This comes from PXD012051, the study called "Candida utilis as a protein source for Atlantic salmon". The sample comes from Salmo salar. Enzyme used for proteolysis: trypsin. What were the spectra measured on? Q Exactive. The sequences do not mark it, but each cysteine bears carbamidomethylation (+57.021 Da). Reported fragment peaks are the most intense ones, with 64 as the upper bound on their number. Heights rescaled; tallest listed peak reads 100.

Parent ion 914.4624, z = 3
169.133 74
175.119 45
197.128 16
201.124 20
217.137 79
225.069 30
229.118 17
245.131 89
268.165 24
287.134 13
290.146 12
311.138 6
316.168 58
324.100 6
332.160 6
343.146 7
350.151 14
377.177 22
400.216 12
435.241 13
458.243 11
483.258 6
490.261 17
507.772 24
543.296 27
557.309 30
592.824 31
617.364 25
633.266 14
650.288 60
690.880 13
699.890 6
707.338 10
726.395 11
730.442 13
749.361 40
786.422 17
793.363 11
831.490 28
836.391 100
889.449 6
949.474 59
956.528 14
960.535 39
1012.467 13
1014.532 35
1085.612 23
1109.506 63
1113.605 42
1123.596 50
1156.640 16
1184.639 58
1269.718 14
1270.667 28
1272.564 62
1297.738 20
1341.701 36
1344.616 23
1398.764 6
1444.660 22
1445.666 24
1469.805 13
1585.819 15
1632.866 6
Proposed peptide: VEGLQRPYAVAITAYCLSVCLSDR, probability 99%
PTMs: only the fixed ones
Calculated monoisotopic mass: 2740.3677 Da
Precursor error: -0.8 ppm
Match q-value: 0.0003
Taxon: Salmo salar
Stretches of unproven order: V1-E2, G3-A9
Explained peaks:
y7: 836.391
y9: 1109.506
y10: 1272.564
y5: 650.288
y8: 949.474
b11: 1184.639
y1: 175.119
b10: 1113.605
y6: 749.361
b9: 1014.532
b11^2+: 592.824
b10^2+: 557.309
y12 M+1: 1445.666
b9^2+: 507.772
a10: 1085.612
y3: 377.177
y12: 1444.660
a2: 201.124
b12: 1297.738
y4: 490.261
b2: 229.118
a11: 1156.640
y5-17: 633.266
b14: 1469.805
b13-18^2+: 690.880
y2: 290.146
b14-18^2+: 726.395
internal YC: 324.100
b15: 1632.866
b13: 1398.764
internal PYA: 332.160
b13^2+: 699.890